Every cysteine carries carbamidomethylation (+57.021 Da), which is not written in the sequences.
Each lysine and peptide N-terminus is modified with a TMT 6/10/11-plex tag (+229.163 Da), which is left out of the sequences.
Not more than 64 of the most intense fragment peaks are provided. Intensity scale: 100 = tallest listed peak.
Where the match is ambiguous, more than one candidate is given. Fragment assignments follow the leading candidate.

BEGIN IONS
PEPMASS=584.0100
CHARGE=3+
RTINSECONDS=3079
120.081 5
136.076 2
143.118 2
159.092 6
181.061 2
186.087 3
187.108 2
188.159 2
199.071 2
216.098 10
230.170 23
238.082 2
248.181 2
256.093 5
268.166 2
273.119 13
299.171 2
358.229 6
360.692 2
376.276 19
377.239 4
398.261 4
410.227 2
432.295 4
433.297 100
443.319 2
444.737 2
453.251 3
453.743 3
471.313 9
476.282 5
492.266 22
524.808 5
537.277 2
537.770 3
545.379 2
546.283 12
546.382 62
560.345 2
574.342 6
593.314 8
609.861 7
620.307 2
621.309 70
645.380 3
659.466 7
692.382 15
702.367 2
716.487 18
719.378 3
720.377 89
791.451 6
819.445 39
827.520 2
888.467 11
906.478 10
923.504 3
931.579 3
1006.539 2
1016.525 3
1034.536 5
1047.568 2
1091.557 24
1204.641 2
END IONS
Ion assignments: y_1 = 376.276; y_2 = 433.297; y_3 = 546.382; y_4 = 659.466; y_5 = 716.487; y_7 = 931.579; b_1 = 377.239; b_2 = 492.266; b_3 = 621.309; b_4 = 720.377; b_5 = 819.445; b_6 = 906.478; b_7 = 1034.536; b_8 = 1091.557; b_9 = 1204.641; y_6-NH3 = 827.520; b_4-H2O = 702.367; b_6-H2O = 888.467; b_7-H2O = 1016.525; a_3 = 593.314; a_4 = 692.382; a_5 = 791.451; a_7 = 1006.539; int. QG = 186.087; int. VS = 187.108; int. SQ = 216.098; int. SQG = 273.119; int. QGL = 299.171; immonium F = 120.081; intact tag = 230.170
Candidate: FDEVVSQGLLGK
Confidence: very high, 99%
Modified residues: only the fixed ones
Formula: C74[13C]8H134N16[15N]2O23
Precursor error: +0.2 ppm
Share of listed intensity explained: 83%
Bonds covered: 11 of 11
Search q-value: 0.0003
Protein: Delphilin (Grid2ip, A0A8I6A1R4)
Stretches of unproven order: none

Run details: The origin of the sample is Rattus norvegicus. Sample details: material: whole brain. Protein cleavage by trypsin. Spectra from Orbitrap Fusion, fragmentation method HCD.